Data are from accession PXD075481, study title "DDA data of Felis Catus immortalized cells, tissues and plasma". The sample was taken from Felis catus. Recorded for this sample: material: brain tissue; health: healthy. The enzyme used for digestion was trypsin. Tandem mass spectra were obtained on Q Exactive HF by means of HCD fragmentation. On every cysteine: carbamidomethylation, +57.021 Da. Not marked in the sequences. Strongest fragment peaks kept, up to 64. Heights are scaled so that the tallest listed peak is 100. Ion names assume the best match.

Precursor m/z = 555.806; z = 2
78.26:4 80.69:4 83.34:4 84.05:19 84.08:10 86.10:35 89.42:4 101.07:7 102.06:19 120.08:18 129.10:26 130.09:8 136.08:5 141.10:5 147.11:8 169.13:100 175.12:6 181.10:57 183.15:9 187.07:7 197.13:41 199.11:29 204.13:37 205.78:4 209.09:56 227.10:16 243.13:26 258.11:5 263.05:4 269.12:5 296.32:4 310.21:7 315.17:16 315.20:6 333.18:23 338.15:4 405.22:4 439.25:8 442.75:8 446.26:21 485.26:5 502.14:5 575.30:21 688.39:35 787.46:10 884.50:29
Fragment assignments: 84.05 is Imm-E-H2O; 84.08 is Imm-K-NH3; 86.10 is Imm-L/I; 102.06 is a1; 129.10 is y1-H2O; 130.09 is y1-NH3; 147.11 is y1; 169.13 is int PV-CO; 187.07 is int EG; 197.13 is int PV; 199.11 is a2; 204.13 is y2; 209.09 is b2-H2O; 227.10 is b2; 243.13 is int LE; 310.21 is int PVL; 315.17 is y3-H2O; 333.18 is y3; 405.22 is b4-H2O; 439.25 is int PVLE; 442.75 is y8++; 446.26 is y4; 485.26 is int LELE; 575.30 is y5; 688.39 is y6; 787.46 is y7; 884.50 is y8
Top candidate: EPPVLELEGK 0.99
Mods: none | Calculated mass: 1109.5968 Da | Share of listed intensity explained: 79% | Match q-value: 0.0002 | Protein match: Adenylyl cyclase-associated protein (CAP1, A0ABI8AJ08) | Organism: Felis catus | Neutral mass: 1109.597 Da | Order not shown by the fragments: E1-P2